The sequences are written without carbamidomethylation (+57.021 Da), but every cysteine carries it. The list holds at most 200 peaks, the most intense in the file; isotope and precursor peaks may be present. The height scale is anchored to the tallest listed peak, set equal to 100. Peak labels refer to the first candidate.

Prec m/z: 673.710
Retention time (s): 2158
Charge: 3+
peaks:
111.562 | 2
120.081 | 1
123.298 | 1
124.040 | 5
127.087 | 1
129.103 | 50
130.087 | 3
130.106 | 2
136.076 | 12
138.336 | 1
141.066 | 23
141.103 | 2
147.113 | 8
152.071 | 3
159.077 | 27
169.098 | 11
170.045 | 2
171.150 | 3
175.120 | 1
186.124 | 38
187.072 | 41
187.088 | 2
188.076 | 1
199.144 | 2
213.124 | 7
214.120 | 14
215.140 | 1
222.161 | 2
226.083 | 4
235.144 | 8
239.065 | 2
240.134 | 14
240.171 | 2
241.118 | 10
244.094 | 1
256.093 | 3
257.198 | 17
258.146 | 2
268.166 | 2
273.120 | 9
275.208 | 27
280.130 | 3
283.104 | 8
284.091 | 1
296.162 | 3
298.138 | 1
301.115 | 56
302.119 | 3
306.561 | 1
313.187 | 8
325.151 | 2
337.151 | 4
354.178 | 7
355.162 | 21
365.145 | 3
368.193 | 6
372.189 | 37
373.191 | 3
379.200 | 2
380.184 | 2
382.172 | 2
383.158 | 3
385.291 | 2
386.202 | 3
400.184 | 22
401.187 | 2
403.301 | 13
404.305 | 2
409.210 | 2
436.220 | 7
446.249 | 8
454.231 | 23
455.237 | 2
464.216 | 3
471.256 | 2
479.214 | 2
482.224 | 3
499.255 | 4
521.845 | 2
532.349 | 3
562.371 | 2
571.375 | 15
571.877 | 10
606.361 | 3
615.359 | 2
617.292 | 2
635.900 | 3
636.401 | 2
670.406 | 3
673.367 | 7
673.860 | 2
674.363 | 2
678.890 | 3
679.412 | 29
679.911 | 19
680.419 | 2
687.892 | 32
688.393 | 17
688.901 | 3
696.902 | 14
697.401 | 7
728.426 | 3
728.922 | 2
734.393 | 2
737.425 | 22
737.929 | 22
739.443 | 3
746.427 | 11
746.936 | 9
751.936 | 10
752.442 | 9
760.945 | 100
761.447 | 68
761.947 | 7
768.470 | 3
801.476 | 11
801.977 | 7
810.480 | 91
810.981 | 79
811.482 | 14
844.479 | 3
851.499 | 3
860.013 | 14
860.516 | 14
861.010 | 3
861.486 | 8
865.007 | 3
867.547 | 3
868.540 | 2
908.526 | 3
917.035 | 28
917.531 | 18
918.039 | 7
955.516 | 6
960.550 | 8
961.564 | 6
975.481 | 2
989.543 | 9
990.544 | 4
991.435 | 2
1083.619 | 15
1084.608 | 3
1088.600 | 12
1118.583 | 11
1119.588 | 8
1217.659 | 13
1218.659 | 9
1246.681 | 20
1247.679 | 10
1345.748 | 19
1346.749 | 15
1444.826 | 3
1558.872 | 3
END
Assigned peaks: y12++ at 760.945; y13++ at 810.480; y13++ isotope at 810.981; y12++ isotope at 761.447; b3+ at 301.115; y1-H2O+ at 129.103; b2+ at 187.072; int(NV-CO) at 186.124; a4+ at 372.189; y11++ at 679.412; y15++ at 917.035; y2+ at 275.208; a2+ at 159.077; b4+ at 400.184; y11++ isotope at 679.911; y15++ isotope at 917.531; y2-H2O+ at 257.198; y9++ at 571.375; y13++ 2nd isotope at 811.482; y14++ at 860.013; y14++ isotope at 860.516; int(NV) at 214.120; int(EK-H2O) at 240.134; y3+ at 403.301; imm Y at 136.076; y13-H2O++ at 801.476; y9++ isotope at 571.877; y12-H2O++ at 751.936; a3+ at 273.120; y12-H2O++ isotope at 752.442; b3-H2O+ at 283.104; y1+ at 147.113; int(NVV) at 313.187; y13-H2O++ isotope at 801.977; y15++ 2nd isotope at 918.039; y12++ 2nd isotope at 761.947; int(QEK-H2O) at 368.193; int(EN-H2O) at 226.083; b5+ at 499.255; y15-NH3++ at 908.526; y10++ at 635.900; y14++ 2nd isotope at 861.010; b5-NH3+ at 482.224; y1-NH3+ at 130.087; y11-H2O++ at 670.406; int(VV-CO) at 171.150; b4-NH3+ at 383.158; b3+ isotope at 302.119; y4+ at 532.349; a4+ isotope at 373.191; y14-NH3++ at 851.499; int(QEK) at 386.202; b4-H2O+ at 382.172; a5+ at 471.256; b4+ isotope at 401.187; y10++ isotope at 636.401; y3-H2O+ at 385.291; int(EK) at 258.146; y9-H2O++ at 562.371; y11++ 2nd isotope at 680.419; y8++ at 521.845; int(VYSE) at 479.214; y1-H2O+ isotope at 130.106; y3+ isotope at 404.305; int(VV) at 199.144; b2+ isotope at 188.076; b3-NH3+ at 284.091; int(EN) at 244.094
Putative peptide: GENVVYSEVRIIQEKKK [fairly confident]
Chemical formula: C89H151N25O28 | Theoretical neutral mass: 2018.1160 Da | Intensity explained: 65% | Backbone bonds with an ion: 12 of 16 | Order not fixed by the main ion series: G1-E2, R10-Q13

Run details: Material from Homo sapiens was analysed. The digest was prepared with trypsin. The fragmentation method was HCD.